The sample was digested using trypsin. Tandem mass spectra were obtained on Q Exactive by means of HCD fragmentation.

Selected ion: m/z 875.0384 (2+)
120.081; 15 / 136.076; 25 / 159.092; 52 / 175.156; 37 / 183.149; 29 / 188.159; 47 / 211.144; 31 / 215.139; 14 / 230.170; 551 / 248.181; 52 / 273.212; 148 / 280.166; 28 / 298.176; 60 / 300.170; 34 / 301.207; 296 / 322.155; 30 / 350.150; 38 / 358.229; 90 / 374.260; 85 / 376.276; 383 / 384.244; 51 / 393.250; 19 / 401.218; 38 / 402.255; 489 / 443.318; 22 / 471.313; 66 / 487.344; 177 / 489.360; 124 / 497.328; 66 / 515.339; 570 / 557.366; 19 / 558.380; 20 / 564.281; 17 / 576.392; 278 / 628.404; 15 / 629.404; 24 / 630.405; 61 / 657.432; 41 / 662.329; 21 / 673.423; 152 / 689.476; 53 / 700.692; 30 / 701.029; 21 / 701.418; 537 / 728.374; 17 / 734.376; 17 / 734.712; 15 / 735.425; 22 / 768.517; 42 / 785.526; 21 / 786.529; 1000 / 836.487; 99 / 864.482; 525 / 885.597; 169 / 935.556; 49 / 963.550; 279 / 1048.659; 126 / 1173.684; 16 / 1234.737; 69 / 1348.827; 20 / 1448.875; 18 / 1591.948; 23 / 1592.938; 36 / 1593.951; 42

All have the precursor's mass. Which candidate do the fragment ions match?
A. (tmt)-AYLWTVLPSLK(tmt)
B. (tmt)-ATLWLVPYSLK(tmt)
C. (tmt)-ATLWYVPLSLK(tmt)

Option C.

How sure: 99%
Peaks accounted for:
376.28: y_1
489.36: y_2
576.39: y_3
689.48: y_4
786.53: y_5
885.60: y_6
1048.66: y_7
1234.74: y_8
1448.88: y_10
301.21: b_1
402.26: b_2
515.34: b_3
701.42: b_4
864.48: b_5
963.55: b_6
1173.68: b_8
558.38: y_3-H2O
768.52: y_5-H2O
384.24: b_2-H2O
497.33: b_3-H2O
273.21: a_1
374.26: a_2
487.34: a_3
673.42: a_4
836.49: a_5
935.56: a_6
183.15: internal-PL-CO
211.14: internal-PL
215.14: internal-TL
280.17: internal-PLS-H2O
298.18: internal-PLS
300.17: internal-LW
322.16: internal-WY-CO
350.15: internal-WY
401.22: internal-TLW
564.28: internal-TLWY
136.08: Imm-Y
159.09: Imm-W
230.17: cleaved tag